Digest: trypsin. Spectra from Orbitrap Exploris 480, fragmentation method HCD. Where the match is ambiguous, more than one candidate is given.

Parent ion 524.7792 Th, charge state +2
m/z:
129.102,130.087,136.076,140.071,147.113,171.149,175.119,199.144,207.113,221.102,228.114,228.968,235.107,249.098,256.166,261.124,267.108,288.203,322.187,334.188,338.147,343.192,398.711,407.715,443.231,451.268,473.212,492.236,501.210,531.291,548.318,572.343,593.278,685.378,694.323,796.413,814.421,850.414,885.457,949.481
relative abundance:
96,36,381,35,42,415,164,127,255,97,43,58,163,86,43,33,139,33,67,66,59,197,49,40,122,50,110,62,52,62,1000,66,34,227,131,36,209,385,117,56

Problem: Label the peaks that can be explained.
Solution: 147.113: y1; 492.236: y4; 593.278: y5; 694.323: y6; 850.414: y8; 949.481: y9; 199.144: b2; 256.166: b3; 129.102: y1-H2O; 130.087: y1-NH3; 171.149: a2

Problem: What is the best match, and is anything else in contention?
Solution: VVGVTTSEEK
Confidence: 99%

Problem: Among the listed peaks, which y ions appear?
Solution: y1, y4, y5, y6, y8 and y9.

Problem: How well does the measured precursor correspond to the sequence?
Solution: With a calculated m/z of 524.7797, the error comes to -0.9 ppm.